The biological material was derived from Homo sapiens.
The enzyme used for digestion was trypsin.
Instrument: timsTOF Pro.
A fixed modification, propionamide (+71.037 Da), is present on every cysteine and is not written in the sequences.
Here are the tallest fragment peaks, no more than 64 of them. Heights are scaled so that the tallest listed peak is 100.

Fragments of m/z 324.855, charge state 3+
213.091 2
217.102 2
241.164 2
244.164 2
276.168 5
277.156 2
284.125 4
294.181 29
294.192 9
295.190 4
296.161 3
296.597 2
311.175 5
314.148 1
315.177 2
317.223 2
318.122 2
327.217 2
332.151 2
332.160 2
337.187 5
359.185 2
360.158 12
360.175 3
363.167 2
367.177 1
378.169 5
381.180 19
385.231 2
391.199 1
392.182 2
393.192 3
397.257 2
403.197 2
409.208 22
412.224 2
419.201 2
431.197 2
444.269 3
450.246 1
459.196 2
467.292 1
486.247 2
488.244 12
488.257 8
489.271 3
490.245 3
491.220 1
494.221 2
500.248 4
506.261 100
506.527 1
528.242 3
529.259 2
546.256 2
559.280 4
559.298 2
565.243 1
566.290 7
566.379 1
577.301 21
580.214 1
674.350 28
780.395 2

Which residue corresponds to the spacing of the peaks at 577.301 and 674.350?
A residue mass of 97.053, that of proline (P), matches the observed gap of 97.049.

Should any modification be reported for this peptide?
No.

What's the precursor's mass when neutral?
Applying (m/z − 1.00728) × 3 yields 971.543 Da.

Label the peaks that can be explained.
294.181  y(2) +FK
409.208  y(3) +D
506.261  y(4) +P
577.301  y(5) +A
674.350  y(6) +P
276.168  y(2)-H2O
277.156  y(2)-NH3
391.199  y(3)-H2O
392.182  y(3)-NH3
284.125  internal-APD
360.158  internal-PDF
528.242  internal-PAPDF

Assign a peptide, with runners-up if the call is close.
IGKPAPDFK (very strong, 99%)

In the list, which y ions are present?
y2, y3, y4, y5 and y6.